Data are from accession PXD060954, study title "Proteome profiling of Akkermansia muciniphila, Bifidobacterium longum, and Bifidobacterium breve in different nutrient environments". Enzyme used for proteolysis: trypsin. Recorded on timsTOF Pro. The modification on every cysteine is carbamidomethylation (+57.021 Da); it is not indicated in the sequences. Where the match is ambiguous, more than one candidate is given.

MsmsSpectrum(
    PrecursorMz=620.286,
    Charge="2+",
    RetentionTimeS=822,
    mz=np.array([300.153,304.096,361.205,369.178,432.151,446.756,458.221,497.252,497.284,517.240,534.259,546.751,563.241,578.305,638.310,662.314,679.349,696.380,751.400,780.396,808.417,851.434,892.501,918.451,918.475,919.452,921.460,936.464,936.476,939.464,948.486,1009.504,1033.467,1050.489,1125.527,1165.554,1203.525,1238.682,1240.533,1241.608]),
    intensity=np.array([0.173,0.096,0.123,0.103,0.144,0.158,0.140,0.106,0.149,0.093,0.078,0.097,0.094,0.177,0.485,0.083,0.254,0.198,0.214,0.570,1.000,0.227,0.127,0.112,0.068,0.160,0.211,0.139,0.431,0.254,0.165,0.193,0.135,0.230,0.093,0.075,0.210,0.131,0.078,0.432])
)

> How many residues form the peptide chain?
The peptide is 11 residues long.

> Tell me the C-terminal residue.
Lysine, K.

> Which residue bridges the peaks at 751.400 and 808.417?
The observed gap, 57.017, agrees with the residue mass of glycine (G), 57.021.

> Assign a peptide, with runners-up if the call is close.
GDMQGLYNDVK (confidence 99%)

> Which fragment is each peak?
304.096 -> b(3) | 361.205 -> y(3) | 432.151 -> b(4) | 458.221 -> y(4)-NH3 | 534.259 -> y(9)^2+ | 638.310 -> y(5) | 751.400 -> y(6) | 808.417 -> y(7) | 918.475 -> y(8)-H2O | 919.452 -> y(8)-NH3 | 936.476 -> y(8) | 1050.489 -> y(9)-NH3

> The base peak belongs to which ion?
Identity of m/z 808.417: y(7) - the last 7 residues (GLYNDVK), charge 1+.

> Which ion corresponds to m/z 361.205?
Peak m/z 361.205 -> y(3): the last 3 residues (DVK), charge 1+.

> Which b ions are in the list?
b3 and b4.

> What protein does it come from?
CvpA family protein (Amuc_1898, B2UNJ6), residues 240 to 250.